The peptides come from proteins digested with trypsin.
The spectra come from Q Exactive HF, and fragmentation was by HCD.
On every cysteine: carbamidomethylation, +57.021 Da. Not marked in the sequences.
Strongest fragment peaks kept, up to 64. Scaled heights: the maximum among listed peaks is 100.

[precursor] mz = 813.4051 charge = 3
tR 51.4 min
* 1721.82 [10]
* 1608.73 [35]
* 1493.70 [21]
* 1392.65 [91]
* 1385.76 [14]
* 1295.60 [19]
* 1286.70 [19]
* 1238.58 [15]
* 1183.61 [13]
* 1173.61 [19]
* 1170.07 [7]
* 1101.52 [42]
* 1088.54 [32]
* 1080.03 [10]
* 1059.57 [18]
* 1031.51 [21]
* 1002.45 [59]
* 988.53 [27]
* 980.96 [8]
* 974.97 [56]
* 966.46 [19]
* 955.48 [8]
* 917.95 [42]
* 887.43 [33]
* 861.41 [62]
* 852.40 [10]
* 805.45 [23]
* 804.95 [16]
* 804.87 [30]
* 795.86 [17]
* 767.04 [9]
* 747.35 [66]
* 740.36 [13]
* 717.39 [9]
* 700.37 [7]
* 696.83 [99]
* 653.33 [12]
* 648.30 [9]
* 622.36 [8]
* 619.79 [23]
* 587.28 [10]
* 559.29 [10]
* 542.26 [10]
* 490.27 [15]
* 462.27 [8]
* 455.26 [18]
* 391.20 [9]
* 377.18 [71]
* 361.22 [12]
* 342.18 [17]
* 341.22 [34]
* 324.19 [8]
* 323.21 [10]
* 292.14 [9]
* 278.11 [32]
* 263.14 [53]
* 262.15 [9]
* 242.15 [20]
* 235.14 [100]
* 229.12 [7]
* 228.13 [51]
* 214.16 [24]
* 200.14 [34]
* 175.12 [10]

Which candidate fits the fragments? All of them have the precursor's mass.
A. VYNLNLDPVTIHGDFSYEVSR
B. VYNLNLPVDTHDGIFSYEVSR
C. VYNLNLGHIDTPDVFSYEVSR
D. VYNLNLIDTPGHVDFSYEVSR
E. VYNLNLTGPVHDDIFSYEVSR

Best fit: D
Matched fragment ions of the b and y series: 18 for A, 17 for B, 18 for C, 29 for D and 17 for E.

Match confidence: firm, 99%
Interpreted peaks:
  175.12 y_1 +R
  262.15 y_2 +S
  361.22 y_3 +V
  653.33 y_5 +YE
  740.36 y_6 +S
  887.43 y_7 +F
  1002.45 y_8 +D
  1101.52 y_9 +V
  1238.58 y_10 +H
  619.79 y_10++
  1295.60 y_11 +G
  648.30 y_11++
  1392.65 y_12 +P
  696.83 y_12++
  1493.70 y_13 +T
  747.35 y_13++
  1608.73 y_14 +D
  804.87 y_14++
  1721.82 y_15 +I
  861.41 y_15++
  917.95 y_16++ +L
  1031.51 y_18++ +LN
  1088.54 y_19++ +N
  1170.07 y_20++ +Y
  263.14 b_2 +VY
  377.18 b_3 +N
  490.27 b_4 +L
  717.39 b_6 +NL
  974.97 b_17++
  542.26 y_9-H2O++
  795.86 y_14-H2O++
  852.40 y_15-H2O++
  587.28 b_5-NH3
  700.37 b_6-NH3
  966.46 b_17-NH3++
  1080.03 b_19-H2O++
  235.14 a_2
  462.27 a_4
  200.14 internal NL-CO
  228.13 internal NL
  229.12 internal ID
  278.11 internal YN
  292.14 internal PGH
  342.18 internal NLN
  391.20 internal YNL
  455.26 internal NLNL
Looks chimeric with: QIVLNAGEEASVVVAK (2+), giving b_2 242.15, b_3 341.22, y_10 988.53, y_11 1059.57, y_12 1173.61, y_13 1286.70, y_14 1385.76